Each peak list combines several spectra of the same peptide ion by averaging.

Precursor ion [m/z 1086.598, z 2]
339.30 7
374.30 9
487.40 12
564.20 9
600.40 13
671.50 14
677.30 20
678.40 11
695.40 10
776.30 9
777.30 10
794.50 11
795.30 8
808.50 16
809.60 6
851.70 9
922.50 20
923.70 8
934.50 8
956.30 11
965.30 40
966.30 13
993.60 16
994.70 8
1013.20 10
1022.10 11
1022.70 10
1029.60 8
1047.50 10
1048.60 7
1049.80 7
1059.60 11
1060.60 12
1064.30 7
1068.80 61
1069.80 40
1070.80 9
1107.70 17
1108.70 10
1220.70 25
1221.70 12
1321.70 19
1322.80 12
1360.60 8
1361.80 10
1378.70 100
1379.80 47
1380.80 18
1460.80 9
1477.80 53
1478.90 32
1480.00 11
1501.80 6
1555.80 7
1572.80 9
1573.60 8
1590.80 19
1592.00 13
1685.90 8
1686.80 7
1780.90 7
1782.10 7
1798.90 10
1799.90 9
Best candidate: ENPLQIVGTINANHALLAQR (almost certain)
Modified residues: none
Matched intensity: 72%
Bond coverage: 15 of 19
From protein: 2-methylisocitrate lyase (prpB, P77541)
Location: 17-36
Species: Escherichia coli
Identified fragments:
374.30,y3
487.40,y4
564.20,b5-H2O
600.40,y5
671.50,y6
677.30,b6-H2O
695.40,b6
776.30,b7-H2O
777.30,b7-NH3
794.50,b7
808.50,y7
809.60,y7 M+1
922.50,y8
934.50,b9-H2O
956.30,y18-H2O^2
965.30,y18^2
993.60,y9
994.70,y9 M+1
1013.20,y19-H2O^2
1022.10,y19^2
1047.50,b10-H2O
1107.70,y10
1108.70,y10 M+1
1220.70,y11
1221.70,y11 M+1
1321.70,y12
1322.80,y12 M+1
1361.80,y13-NH3
1378.70,y13
1379.80,y13 M+1
1460.80,y14-NH3
1477.80,y14
1478.90,y14 M+1
1501.80,b14
1555.80,b15-NH3
1572.80,b15
1590.80,y15
1592.00,y15 M+1
1685.90,b16
1686.80,b16 M+1
1780.90,b17-H2O
1798.90,b17
1799.90,b17 M+1

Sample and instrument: The sample was taken from Escherichia coli. MS/MS fragmentation: CID. MS2 resolution: low (0.5 m/z tolerance).